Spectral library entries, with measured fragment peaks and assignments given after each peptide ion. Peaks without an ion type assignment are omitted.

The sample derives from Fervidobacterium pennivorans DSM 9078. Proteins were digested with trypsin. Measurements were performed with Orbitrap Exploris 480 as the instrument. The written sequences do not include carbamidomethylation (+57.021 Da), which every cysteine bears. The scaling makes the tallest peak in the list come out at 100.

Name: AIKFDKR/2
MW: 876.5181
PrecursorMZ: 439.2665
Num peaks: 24
120.081 1 Imm-F
157.134 80 a2
158.092 2 y1-NH3
175.119 33 y1
185.128 10 b2
242.187 4 int(IK)
244.129 1 int(DK)
283.159 1 y4(2+)
286.188 3 y2-NH3
303.214 100 y2
338.693 18 y5-NH3(2+)
347.206 35 y5(2+)
391.197 9 int(KFD)
401.217 2 y3-NH3
403.747 8 y6(2+)
418.241 12 y3
519.293 2 int(KFDK)
548.282 3 y4-NH3
565.309 48 y4
575.315 6 b5
675.398 1 y5-H2O
676.378 4 y5-NH3
693.404 70 y5
806.487 3 y6
Estimated confidence: confident